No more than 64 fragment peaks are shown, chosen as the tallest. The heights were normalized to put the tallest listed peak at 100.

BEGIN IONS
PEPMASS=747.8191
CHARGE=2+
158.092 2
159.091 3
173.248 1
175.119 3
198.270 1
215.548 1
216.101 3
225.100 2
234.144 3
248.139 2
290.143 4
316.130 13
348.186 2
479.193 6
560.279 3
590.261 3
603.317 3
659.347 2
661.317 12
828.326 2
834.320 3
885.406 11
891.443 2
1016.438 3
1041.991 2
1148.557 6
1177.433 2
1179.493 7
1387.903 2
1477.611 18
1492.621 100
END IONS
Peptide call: WEYMHSPSENSK (0.99)
Elemental formula: C65H91N17O22S | Intensity explained: 29% | Backbone bonds with an ion: 6 of 11 | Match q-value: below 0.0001 | Source protein: Oxygen-dependent coproporphyrinogen-III oxidase, mitochondrial (CPOX, P36551) | Organism: Homo sapiens | Residues whose order the peaks leave open: W1-E2, H5-S6, P7-E9, S11-K12
Explained peaks: 234.144: y2, 348.186: y3, 661.317: y6, 885.406: y8, 1016.438: y9, 1179.493: y10, 590.261: y10 2+, 316.130: b2, 479.193: b3, 834.320: b6, 159.091: imm(W)

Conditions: The sample under study is from Homo sapiens. Protease for the digest: trypsin. The instrument in this experiment was Q Exactive. Fragments with a clear isotope pattern were recalculated as singly charged ions.